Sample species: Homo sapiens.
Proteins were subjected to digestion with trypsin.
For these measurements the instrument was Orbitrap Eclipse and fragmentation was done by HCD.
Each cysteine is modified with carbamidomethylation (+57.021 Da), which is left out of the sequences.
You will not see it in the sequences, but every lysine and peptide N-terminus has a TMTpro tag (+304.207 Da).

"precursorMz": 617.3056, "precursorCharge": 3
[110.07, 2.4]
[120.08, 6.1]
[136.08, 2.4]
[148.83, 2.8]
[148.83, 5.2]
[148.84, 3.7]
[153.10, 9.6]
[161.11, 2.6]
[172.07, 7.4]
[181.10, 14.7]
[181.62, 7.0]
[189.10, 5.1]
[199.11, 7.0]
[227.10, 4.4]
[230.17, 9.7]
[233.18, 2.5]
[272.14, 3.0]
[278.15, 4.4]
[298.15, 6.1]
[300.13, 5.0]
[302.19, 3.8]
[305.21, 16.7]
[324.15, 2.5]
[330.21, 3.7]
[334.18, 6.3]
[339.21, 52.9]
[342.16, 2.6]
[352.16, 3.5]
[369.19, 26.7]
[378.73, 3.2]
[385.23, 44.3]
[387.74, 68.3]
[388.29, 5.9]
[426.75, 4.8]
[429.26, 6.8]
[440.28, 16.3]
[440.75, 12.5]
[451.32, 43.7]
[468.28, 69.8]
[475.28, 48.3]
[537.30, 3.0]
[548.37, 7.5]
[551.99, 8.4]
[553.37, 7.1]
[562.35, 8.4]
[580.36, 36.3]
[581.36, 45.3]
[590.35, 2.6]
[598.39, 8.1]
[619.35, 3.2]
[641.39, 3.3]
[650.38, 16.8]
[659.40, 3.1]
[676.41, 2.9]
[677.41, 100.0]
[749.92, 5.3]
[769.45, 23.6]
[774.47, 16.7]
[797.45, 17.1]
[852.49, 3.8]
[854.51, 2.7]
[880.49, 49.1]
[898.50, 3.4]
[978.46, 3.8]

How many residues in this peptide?
Residue count: 9.

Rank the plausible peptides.
- YLS(ph)FT(ph)PPEK, 0.99

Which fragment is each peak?
y1 451.32 | y2 580.36 | y3 677.41 | y3(2+) 339.21 | y4 774.47 | y4(2+) 387.74 | b1 468.28 | b2 581.36 | y2-H2O 562.35 | y3-H2O 659.40 | y3-H2O(2+) 330.21 | y4-H2O(2+) 378.73 | y5-H3PO4(2+) 429.26 | b3-H3PO4 650.38 | b4-H3PO4 797.45 | b5-H3PO4 978.46 | a1 440.28 | a2 553.37 | internal-PE-CO 199.11 | internal-PE 227.10 | internal-PPE 324.15 | imm(F) 120.08 | imm(Y) 136.08 | whole tag 305.21